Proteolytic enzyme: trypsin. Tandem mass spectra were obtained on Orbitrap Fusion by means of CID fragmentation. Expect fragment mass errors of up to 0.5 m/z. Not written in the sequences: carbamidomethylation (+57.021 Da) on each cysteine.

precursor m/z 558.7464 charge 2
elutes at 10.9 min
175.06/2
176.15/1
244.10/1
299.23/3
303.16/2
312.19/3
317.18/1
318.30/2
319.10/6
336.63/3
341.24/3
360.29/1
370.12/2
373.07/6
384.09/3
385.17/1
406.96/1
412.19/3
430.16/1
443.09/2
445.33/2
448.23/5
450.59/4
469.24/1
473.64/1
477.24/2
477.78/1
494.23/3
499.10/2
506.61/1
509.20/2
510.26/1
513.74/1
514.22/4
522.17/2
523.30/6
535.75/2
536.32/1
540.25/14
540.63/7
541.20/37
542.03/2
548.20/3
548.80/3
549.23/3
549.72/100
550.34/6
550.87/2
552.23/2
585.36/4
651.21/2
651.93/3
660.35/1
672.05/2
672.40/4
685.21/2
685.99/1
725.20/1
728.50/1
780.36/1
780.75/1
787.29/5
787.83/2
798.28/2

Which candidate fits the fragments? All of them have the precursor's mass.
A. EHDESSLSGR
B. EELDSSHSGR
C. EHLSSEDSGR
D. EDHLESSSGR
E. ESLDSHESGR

E (ESLDSHESGR). Matched b and y fragment ions: 7 for A, 7 for B, 5 for C, 6 for D and 12 for E.

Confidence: high, 99%
Peak annotations: b3-H2O = 312.19 | y3 = 319.10 | y6^2+ = 336.63 | b4 = 445.33 | y4 = 448.23 | y9^2+ = 494.23 | b5-H2O = 514.22 | precursor-H2O^2+ = 549.72 | y5 = 585.36 | y6 = 672.40 | y7 = 787.29